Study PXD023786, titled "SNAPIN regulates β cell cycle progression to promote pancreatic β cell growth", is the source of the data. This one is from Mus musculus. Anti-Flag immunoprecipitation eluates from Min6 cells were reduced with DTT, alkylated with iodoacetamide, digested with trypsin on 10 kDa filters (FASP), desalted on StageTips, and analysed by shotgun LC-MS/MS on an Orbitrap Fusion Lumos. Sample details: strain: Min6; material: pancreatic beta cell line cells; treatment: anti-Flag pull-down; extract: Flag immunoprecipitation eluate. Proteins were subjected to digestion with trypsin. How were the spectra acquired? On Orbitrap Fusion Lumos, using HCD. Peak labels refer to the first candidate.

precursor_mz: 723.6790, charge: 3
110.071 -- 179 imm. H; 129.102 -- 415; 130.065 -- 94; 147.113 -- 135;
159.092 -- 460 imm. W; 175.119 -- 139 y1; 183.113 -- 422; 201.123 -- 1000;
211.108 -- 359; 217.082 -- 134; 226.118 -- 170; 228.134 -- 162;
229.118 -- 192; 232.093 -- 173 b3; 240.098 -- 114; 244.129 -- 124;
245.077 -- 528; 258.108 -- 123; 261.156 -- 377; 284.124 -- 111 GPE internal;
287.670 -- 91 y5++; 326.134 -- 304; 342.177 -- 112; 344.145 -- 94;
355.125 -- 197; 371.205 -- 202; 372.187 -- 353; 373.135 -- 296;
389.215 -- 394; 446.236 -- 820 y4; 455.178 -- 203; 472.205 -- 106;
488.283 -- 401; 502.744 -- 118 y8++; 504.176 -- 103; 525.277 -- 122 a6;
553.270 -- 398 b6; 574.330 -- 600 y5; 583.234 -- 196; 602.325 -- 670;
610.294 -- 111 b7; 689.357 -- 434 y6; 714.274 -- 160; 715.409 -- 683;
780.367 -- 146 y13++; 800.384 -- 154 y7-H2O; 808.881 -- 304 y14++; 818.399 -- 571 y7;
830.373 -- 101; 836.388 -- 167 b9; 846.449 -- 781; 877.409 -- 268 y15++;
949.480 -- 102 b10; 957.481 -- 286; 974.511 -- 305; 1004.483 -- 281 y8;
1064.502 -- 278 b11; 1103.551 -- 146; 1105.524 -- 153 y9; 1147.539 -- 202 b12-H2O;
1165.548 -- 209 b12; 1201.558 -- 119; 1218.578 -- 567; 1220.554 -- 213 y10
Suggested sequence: SGSIAHGPELDTWEDKPSSR
Est. probability: 99%
Alternatives: none
Elemental formula: C92H141N27O34
Intensity explained: 38%
Bond coverage: 13 of 19
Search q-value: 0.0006
Source protein: BLOC-1-related complex subunit 6 (Borcs6, Q9D6W8)
Neutral mass: 2168.015 Da
Peptide ends: one end was not made by the enzyme
Order not shown by the fragments: S1-S3, I4-A5, P8-E9, P17-S19